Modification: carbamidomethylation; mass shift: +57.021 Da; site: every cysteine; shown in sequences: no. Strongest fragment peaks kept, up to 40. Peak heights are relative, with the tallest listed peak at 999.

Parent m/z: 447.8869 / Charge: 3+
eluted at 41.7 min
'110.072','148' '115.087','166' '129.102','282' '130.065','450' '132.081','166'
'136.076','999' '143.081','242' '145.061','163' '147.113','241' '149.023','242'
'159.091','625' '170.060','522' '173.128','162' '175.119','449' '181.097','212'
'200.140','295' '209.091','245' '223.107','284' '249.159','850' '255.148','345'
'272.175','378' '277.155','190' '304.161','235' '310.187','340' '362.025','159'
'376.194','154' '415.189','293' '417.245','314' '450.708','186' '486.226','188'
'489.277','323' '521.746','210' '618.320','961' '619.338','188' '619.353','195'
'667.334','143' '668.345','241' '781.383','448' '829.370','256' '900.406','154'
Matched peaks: y1 (175.12), y7 (829.37), y7²⁺ (415.19), y8 (900.41), y8²⁺ (450.71), y9²⁺ (486.23), y10²⁺ (521.75), a2 (272.18), immonium H (110.07), immonium W (159.09)
Proposed sequence: WLAAASGNHCVR
Match probability: 90%
PTMs: only the fixed ones; Chemical formula: C57H88N20O16S; Calculated monoisotopic mass: 1340.6408 Da; Error: -1.4 ppm; Bond coverage: 5 of 11; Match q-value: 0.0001; Source protein: Midasin (Mdn1, A2ANY6); Residues: 1092-1103; Taxon: Mus musculus; Precursor neutral mass: 1340.639 Da

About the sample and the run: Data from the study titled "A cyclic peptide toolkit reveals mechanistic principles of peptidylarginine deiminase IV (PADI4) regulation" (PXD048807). Sample from Mus musculus. Experimental condition: strain: E14 mouse embryonic stem cells; material: cell lysate; genotype: stable expression of human PADI4; extract: cyclic peptide pull-down. For digestion, trypsin was used. How were the spectra acquired? On Q Exactive, using HCD.